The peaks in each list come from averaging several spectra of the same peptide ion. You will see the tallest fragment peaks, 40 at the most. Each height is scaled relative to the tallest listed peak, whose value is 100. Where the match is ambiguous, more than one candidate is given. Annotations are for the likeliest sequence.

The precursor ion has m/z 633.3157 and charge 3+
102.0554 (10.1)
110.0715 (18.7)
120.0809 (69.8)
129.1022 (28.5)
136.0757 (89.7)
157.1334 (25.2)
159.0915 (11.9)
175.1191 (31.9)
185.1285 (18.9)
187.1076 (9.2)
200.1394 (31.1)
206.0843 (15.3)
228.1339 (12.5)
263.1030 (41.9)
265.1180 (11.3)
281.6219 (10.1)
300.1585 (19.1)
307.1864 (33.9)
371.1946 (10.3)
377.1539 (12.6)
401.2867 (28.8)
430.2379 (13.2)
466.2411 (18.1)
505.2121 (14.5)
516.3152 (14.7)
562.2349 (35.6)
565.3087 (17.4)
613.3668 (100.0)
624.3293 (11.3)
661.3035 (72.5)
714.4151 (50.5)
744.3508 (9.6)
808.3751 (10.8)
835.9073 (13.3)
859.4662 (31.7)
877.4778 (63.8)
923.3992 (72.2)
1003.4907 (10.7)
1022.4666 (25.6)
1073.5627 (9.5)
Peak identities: 175.1191 y(1) +R, 466.2411 y(4) +YAG, 565.3087 y(5) +V, 835.9073 y(15)(2+), 228.1339 b(2) +NL, 200.1394 a(2), 102.0554 immonium E, 136.0757 immonium Y
Peptide: NLSEAMKETESLVYAGR - fairly high, 90%
Modified residues: none; Monoisotopic mass: 1896.9251 Da; Backbone bonds with an ion: 4 of 16; Order not shown by the fragments: N1-L2, S3-L12, Y14-G16

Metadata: The sample was prepared from Escherichia coli. The fragments were produced by HCD.